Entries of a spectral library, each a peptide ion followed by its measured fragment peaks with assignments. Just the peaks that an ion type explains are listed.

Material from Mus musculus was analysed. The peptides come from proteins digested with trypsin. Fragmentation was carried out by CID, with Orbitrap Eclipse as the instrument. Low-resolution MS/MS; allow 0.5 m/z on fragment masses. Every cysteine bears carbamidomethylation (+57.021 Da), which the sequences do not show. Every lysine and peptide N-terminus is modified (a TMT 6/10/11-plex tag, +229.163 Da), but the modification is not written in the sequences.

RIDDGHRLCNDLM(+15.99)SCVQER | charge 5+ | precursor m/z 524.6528
175.07 4 y1
304.16 7 y2
389.72 17 y6^2
432.22 58 y3
433.25 4 y3 iso1
463.30 16 y7^2
531.31 32 y4
532.45 5 y4 iso1
565.68 100 b12^3
614.83 76 b13^3
643.73 16 b14^3
691.22 18 y5
697.03 30 b15^3
778.24 24 y6
779.28 8 y6 iso1
Estimated probability: 0.99